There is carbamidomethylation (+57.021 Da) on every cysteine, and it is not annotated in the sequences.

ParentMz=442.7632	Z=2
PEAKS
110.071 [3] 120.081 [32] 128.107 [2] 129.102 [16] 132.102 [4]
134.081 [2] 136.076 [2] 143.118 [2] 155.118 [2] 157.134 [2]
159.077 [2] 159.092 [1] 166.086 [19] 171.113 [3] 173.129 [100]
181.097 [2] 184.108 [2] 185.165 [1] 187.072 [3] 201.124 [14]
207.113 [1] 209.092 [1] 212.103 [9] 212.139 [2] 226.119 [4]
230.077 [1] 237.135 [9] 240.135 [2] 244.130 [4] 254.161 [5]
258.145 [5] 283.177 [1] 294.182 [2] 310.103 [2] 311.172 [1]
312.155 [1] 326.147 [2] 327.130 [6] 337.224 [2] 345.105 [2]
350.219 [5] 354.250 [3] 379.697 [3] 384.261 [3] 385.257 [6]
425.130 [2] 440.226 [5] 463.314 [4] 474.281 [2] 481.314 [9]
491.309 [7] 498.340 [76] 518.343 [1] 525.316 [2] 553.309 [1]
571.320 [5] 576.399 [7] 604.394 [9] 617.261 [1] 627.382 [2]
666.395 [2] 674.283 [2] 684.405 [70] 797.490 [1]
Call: SLGEPRLL
ID confidence: high
Lower-ranked matches: none
Elemental formula: C39H69N11O12
Theoretical neutral mass: 883.5127 Da
Error: -1.0 ppm
Share of listed intensity explained: 61%
Backbone bonds with an ion: 5 of 7
Order not fixed by the main ion series: P5-L7
Labelled peaks: 132.102 y1, 143.118 internal LG-CO, 159.077 internal GE-CO, 171.113 internal LG, 173.129 a2, 187.072 internal GE, 201.124 b2, 240.135 b3-H2O, 254.161 internal PR, 258.145 b3, 384.261 y3-NH3, 440.226 internal GEPR, 481.314 y4-NH3, 498.340 y4, 627.382 y5, 666.395 y6-H2O, 684.405 y6, 797.490 y7

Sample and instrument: Biological source: Caenorhabditis elegans. The protease here was chymotrypsin.